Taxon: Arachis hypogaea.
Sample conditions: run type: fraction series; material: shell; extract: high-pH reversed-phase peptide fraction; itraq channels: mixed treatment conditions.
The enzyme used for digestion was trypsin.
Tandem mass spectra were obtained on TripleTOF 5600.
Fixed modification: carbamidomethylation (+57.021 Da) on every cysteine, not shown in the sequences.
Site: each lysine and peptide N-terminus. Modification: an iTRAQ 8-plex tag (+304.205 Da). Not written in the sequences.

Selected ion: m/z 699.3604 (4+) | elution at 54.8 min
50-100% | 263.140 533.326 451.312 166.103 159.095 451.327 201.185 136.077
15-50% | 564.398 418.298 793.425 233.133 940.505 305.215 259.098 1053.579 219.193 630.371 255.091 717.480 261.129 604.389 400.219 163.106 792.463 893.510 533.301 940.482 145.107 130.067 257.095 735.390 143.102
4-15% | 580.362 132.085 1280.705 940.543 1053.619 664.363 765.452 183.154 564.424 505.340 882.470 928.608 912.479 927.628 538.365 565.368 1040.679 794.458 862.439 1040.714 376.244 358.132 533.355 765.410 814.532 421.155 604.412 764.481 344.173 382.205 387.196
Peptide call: IDPYFILNPYCNDDWLK (almost certain, 99%)
Mods: only the fixed ones
Formula: C117[13C]14H192N28[15N]2O35S
Calculated mass: 2793.4297 Da
Error: -6.2 ppm
Protein: Serine carboxypeptidase-like (Ahy_B02g060769, A0A445AJ95)
Residues: 285-301
Precursor neutral mass: 2793.412 Da
Residues the ladder does not order: L7-N8, P9-W15
Assigned peaks: 136.077 imm(Y), 418.298 b1, 451.312 y1, 533.326 b2, 564.398 y2, 630.371 b3, 793.425 b4, 862.439 y11-H2O++, 940.505 b5, 1053.579 b6, 1280.705 b8